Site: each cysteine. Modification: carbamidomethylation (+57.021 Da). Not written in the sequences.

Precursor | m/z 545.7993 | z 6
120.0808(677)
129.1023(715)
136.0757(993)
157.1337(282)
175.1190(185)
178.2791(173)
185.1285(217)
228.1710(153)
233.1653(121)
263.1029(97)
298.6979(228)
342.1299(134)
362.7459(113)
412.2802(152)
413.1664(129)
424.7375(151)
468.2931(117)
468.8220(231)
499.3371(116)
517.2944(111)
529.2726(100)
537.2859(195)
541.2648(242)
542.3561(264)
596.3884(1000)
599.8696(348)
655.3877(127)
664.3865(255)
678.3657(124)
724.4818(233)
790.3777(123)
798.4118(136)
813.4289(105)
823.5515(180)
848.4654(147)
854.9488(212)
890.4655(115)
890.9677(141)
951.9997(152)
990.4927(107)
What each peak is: 499.3371: y4+, 596.3884: y5+ +P, 298.6979: y5++, 724.4818: y6+ +K, 362.7459: y6++, 823.5515: y7+ +V, 412.2802: y7++, 468.8220: y8++ +I, 542.3561: y9++ +F, 599.8696: y10++ +D, 664.3865: y11++ +E, 951.9997: y16++, 185.1285: b2+ +IA, 854.9488: b15++, 890.4655: b16++ +A, 129.1023: y1-H2O+, 655.3877: y11-H2O++, 157.1337: a2+, 228.1710: internal VK, 263.1029: internal DF, 342.1299: internal PED, 413.1664: internal PEDA, 120.0808: F immonium, 136.0757: Y immonium, 890.9677: b16++ 13C
First choice: IAILHENFTTVKPEDAYEDFIVKPPVRK (0.90)
Molecular formula: C152H237N37O43 | Explained intensity: 77% | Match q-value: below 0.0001 | Observed mass: 3268.752 Da | Stretches of unproven order: I1-A2, I3-K12, P13-D15, P25-K28

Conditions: Source species: Mus musculus. Sample details: material: chromatoid body from testis; genotype: control (Smg6 floxed, Ngn3-Cre negative); extract: DDX4 immunoprecipitation (chromatoid body isolation). Proteolysis was carried out with trypsin. Instrument and fragmentation method: LTQ Orbitrap Elite, HCD.